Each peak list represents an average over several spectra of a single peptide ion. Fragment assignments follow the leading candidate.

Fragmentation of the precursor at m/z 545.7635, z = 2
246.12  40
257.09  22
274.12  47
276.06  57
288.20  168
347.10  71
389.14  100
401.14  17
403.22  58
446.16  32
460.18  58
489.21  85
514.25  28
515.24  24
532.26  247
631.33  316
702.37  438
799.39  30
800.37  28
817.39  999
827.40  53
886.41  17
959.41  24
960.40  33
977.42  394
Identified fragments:
* 288.20 = y2 +LR
* 403.22 = y3 +D
* 532.26 = y4 +E
* 631.33 = y5 +V
* 702.37 = y6 +A
* 817.39 = y7 +D
* 977.42 = y8 +C(+57.02)
* 489.21 = y8 2+
* 274.12 = b2 +LC(+57.02)
* 389.14 = b3 +D
* 460.18 = b4 +A
* 514.25 = y4-H2O
* 515.24 = y4-NH3
* 799.39 = y7-H2O
* 800.37 = y7-NH3
* 959.41 = y8-H2O
* 246.12 = a2
* 276.06 = C(+57.02)D internal
* 347.10 = C(+57.02)DA internal
* 446.16 = C(+57.02)DAV internal
Best match: LC(+57.02)DAVEDLR [0.99]
Order taken from the database: L8-R9

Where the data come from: Sample species: Zea mays. Fragmentation was carried out by CID.